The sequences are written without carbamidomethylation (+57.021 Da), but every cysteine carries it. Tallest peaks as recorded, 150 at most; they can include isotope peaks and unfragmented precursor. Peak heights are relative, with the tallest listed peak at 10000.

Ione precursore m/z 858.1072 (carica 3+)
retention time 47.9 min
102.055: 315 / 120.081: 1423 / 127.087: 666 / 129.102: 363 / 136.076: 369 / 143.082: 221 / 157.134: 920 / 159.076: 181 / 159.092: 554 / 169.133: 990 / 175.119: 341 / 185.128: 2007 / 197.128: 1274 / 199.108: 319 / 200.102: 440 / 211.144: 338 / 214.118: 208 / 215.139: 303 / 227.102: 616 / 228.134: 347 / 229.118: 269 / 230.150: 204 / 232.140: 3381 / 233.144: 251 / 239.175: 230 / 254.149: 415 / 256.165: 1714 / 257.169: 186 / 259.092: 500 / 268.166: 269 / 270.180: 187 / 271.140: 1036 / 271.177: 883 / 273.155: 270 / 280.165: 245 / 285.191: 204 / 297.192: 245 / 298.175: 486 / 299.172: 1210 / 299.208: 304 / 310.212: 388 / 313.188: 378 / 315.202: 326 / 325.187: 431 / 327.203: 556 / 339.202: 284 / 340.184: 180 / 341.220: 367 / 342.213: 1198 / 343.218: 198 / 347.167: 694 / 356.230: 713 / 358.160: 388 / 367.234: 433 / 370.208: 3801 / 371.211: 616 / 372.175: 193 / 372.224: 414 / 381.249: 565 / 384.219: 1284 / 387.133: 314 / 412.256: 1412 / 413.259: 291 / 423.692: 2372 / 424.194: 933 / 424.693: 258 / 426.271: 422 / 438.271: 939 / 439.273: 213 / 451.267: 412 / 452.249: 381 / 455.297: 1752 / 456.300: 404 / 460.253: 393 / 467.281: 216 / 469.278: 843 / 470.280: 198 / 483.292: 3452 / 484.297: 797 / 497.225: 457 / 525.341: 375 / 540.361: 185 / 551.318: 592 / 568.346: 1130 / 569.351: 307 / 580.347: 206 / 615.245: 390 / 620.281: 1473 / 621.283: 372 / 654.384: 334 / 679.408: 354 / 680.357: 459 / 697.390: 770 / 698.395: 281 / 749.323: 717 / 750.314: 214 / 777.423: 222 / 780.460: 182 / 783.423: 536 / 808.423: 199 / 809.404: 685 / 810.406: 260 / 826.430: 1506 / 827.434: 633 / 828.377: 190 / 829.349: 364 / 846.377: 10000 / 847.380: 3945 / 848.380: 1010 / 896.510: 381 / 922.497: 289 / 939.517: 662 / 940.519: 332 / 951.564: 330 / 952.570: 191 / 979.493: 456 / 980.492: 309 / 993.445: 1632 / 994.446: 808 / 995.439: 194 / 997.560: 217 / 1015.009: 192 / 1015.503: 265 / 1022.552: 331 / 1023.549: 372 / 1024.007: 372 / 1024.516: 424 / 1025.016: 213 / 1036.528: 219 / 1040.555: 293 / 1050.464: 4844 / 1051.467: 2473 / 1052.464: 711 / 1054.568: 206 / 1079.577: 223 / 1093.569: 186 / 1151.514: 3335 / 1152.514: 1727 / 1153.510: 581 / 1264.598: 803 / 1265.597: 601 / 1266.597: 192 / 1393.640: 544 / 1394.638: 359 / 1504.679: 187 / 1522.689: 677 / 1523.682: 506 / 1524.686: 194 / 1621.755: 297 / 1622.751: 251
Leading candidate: unknown

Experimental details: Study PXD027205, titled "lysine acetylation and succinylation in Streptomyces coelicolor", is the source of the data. This sample is of Streptomyces coelicolor origin. Sample details: strain: M145; material: mycelium cells; medium: TSB with 50 mM glucose; time: log phase, 2 days. The proteins underwent trypsin digestion. Setup: Q Exactive HF-X, HCD.